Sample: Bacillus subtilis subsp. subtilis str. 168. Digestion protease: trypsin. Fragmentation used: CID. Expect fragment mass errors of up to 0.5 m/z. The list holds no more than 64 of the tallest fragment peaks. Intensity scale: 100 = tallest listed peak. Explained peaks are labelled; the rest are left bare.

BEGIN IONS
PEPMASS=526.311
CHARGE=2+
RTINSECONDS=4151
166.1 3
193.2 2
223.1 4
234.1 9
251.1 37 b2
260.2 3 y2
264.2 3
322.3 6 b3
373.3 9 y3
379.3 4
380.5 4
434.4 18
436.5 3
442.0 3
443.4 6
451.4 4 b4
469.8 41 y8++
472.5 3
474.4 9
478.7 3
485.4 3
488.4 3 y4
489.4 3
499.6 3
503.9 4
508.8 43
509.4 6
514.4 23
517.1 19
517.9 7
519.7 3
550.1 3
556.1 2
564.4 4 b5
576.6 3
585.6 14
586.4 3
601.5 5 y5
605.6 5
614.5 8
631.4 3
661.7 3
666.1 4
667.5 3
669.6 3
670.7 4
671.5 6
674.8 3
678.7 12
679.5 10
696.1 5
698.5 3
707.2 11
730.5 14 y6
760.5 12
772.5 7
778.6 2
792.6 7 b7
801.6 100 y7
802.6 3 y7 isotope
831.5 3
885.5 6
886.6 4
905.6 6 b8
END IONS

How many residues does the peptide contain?
Length: 9 residues.

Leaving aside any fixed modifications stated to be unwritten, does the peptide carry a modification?
No, none to report.

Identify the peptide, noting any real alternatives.
LHAELDILK
Reliability: 0.99